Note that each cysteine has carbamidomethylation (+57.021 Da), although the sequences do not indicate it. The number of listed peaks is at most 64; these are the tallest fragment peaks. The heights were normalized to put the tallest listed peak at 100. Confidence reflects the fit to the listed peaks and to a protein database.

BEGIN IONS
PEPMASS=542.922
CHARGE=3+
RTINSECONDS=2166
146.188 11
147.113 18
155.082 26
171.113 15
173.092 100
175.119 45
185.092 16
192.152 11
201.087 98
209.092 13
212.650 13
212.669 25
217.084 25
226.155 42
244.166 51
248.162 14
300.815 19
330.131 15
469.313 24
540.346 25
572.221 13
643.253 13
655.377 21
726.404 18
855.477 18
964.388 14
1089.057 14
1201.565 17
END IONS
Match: AEEPSEEEADAPKPK (prob. 99%)
Modifications: none; Matched intensity: 65%; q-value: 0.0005; Observed mass: 1625.744 Da; Stretches of unproven order: A1-E2, P4-E6, P12-K13
Matched peaks:
m/z 147.113: y1
m/z 173.092: a2
m/z 185.092: int(PS)
m/z 201.087: b2
m/z 217.084: int(SE)
m/z 226.155: y2-H2O
m/z 244.166: y2
m/z 330.131: b3
m/z 469.313: y4
m/z 540.346: y5
m/z 572.221: int(PSEEE)
m/z 643.253: b6
m/z 655.377: y6
m/z 726.404: y7

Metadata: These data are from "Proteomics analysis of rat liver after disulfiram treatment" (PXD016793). Sample organism: Rattus norvegicus. Sample details: strain: Sprague-Dawley; material: liver; treatment: disulfiram; dose: 100 mg/kg body weight; medium: standard diet; time: 12 weeks. The proteins had been digested by trypsin. Acquired on Q Exactive with HCD.